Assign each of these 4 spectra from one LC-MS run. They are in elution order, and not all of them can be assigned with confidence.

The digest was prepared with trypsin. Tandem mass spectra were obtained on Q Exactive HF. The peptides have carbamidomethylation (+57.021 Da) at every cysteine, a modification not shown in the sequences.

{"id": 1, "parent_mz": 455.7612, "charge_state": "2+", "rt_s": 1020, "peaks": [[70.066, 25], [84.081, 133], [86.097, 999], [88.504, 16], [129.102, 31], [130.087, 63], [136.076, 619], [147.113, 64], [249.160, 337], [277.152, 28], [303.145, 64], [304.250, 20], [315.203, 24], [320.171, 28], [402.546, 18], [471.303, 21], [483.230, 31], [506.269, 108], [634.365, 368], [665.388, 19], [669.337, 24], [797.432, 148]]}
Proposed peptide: LYYRPAK (confident)
Peak assignments: 147.113: y1 +K; 315.203: y3 +PA; 471.303: y4 +R; 634.365: y5 +Y; 797.432: y6 +Y; 277.152: b2 +LY; 129.102: y1-H2O; 130.087: y1-NH3; 249.160: a2; 320.171: int. YR; 70.066: imm. P; 84.081: imm. K-NH3; 86.097: imm. L/I; 136.076: imm. Y

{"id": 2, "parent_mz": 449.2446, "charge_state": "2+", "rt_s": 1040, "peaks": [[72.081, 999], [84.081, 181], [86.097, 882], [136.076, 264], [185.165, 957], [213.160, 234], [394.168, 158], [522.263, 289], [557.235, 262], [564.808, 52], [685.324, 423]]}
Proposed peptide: LVEFFSR (tentative)
Peak assignments: 685.324: y5; 213.160: b2 +LV; 185.165: a2; 72.081: imm. V; 86.097: imm. L/I

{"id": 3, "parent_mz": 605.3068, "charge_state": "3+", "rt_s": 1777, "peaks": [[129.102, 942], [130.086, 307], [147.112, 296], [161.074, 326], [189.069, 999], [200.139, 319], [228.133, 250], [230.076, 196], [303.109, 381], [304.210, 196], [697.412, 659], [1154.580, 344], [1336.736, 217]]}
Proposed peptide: MGMNIINDDITGRVHK (fairly confident)
Peak assignments: 147.112: y1 +K; 697.412: y6; 1154.580: y10; 189.069: b2 +MG; 129.102: y1-H2O; 130.086: y1-NH3; 161.074: a2; 200.139: int. NI-CO; 228.133: int. NI; 230.076: int. ND

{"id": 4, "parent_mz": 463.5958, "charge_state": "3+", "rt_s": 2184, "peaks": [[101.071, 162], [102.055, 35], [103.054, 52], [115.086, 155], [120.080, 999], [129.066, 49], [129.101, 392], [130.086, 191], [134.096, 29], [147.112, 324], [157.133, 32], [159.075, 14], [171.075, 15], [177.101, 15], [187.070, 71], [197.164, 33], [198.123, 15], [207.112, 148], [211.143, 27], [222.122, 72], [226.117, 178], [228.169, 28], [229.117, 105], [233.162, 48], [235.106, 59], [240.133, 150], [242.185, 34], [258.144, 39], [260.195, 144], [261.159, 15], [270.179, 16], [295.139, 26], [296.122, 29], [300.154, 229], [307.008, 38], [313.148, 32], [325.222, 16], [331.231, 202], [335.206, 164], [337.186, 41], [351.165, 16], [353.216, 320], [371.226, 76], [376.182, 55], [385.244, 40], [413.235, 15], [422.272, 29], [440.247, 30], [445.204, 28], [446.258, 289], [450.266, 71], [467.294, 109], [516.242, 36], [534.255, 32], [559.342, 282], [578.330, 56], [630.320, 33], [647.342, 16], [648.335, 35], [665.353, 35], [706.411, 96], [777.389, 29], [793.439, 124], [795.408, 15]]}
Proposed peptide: TVLAVSDSKNLNK (doubtful)
Peak assignments: 147.112: y1 +K; 261.159: y2 +N; 385.244: b4; 129.101: y1-H2O; 130.086: y1-NH3